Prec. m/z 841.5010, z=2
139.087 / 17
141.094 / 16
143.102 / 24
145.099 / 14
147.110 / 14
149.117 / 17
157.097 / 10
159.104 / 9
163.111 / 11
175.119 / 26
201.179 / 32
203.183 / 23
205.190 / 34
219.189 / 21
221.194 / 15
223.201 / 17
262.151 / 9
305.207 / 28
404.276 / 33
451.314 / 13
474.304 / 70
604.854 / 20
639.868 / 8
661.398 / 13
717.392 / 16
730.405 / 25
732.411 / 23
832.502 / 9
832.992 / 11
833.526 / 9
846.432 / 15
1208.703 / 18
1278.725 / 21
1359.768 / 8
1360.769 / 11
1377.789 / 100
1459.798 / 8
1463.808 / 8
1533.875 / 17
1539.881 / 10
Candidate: (itraq8)-VK(itraq8)EQDLVSR
Certainty: 99%
Modified residues: an iTRAQ 8-plex tag on the N-terminus and an iTRAQ 8-plex tag on K2 | Molecular formula: C59[13C]14H128N20[15N]2O22 | Calculated mass: 1680.9984 Da | Explained intensity: 34% | Backbone bonds with an ion: 7 of 8 | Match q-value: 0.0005 | Order taken from the database: Q4-D5
Fragment assignments:
139.087 / 17 (?)
141.094 / 16 (?)
143.102 / 24 (?)
145.099 / 14 (?)
147.110 / 14 (?)
149.117 / 17 (?)
157.097 / 10 (?)
159.104 / 9 (?)
163.111 / 11 (?)
175.119 / 26 (y1)
201.179 / 32 (?)
203.183 / 23 (?)
205.190 / 34 (?)
219.189 / 21 (?)
221.194 / 15 (?)
223.201 / 17 (?)
262.151 / 9 (y2)
305.207 / 28 (?)
404.276 / 33 (b1)
451.314 / 13 (?)
474.304 / 70 (y4)
604.854 / 20 (b5++)
639.868 / 8 (y8++)
661.398 / 13 (b6++)
717.392 / 16 (y6)
730.405 / 25 (?)
732.411 / 23 (?)
832.502 / 9 (precursor-H2O++)
832.992 / 11 (precursor-NH3++)
833.526 / 9 (?)
846.432 / 15 (y7)
1208.703 / 18 (b5)
1278.725 / 21 (y8)
1359.768 / 8 (?)
1360.769 / 11 (?)
1377.789 / 100 (?)
1459.798 / 8 (?)
1463.808 / 8 (?)
1533.875 / 17 (?)
1539.881 / 10 (?)

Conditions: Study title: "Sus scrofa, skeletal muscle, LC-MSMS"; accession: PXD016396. Sample species: Sus scrofa domesticus. Sample details: run type: fraction series; strain: Duroc x Landrace x Large White crossbred; material: longissimus dorsi skeletal muscle; multiplexed diets: control (1.31% lysine), lysine deficiency (0.83% lysine), lysine rescue, pooled reference; fraction: 10. Peptides were generated by digestion with trypsin. Mass spectrometer Orbitrap Fusion, fragmentation HCD.